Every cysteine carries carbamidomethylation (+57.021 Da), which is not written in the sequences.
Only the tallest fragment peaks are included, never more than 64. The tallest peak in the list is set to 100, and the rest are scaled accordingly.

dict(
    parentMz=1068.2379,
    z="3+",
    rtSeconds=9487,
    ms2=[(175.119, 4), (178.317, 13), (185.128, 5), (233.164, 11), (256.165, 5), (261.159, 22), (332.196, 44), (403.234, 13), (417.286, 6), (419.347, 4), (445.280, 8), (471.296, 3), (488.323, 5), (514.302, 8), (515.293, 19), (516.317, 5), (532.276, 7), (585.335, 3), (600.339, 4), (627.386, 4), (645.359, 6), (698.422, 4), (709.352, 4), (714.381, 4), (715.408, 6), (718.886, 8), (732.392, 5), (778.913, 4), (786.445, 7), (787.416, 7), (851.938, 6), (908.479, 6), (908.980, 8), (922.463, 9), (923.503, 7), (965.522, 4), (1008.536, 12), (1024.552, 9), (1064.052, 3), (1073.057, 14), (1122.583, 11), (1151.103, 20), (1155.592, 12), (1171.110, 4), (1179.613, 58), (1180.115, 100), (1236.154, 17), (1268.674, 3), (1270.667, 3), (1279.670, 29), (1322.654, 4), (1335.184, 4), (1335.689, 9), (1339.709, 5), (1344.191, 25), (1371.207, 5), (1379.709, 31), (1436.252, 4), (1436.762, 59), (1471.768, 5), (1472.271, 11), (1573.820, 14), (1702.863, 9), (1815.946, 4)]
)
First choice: IFALAESLGGVESLIEHPAIMTHASIPAATR
Match probability: 75%
Not ruled out: LFALAESLGGVESLIEHPAIMTHASIPAATR 25%
The I/L forms fit the peaks equally well.
Ions assigned (best match): 175.119 [y1], 515.293 [y5], 715.408 [y7], 786.445 [y8], 923.503 [y9], 1024.552 [y10], 1155.592 [y11], 1268.674 [y12], 1339.709 [y13], 1436.762 [y14], 718.886 [y14++], 1573.820 [y15], 787.416 [y15++], 1702.863 [y16], 851.938 [y16++], 1815.946 [y17], 908.479 [y17++], 1008.536 [y19++], 1073.057 [y20++], 1122.583 [y21++], 1151.103 [y22++], 1179.613 [y23++], 1236.154 [y24++], 1279.670 [y25++], 1344.191 [y26++], 1379.709 [y27++], 1436.252 [y28++], 1471.768 [y29++], 261.159 [b2], 332.196 [b3], 445.280 [b4], 516.317 [b5], 645.359 [b6], 732.392 [b7], 1064.052 [y20-H2O++], 1171.110 [y23-NH3++], 1270.667 [y25-H2O++], 1335.184 [y26-H2O++], 1371.207 [y27-NH3++], 714.381 [b7-H2O], 1335.689 [b26-H2O++], 233.164 [a2], 417.286 [a4], 488.323 [a5], 185.128 [int. AL], 256.165 [int. ALA], 403.234 [int. FALA], 908.980 [y17++ isotope], 1180.115 [y23++ isotope], 1472.271 [y29++ isotope]

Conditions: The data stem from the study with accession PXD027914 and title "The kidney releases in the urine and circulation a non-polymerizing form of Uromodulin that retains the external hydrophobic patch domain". Sample conditions: organism: Homo sapiens; method: Orbitrap Fusion Lumos, trypsin digest, EThcD. Enzyme used for proteolysis: trypsin. Ions fragmented via HCD.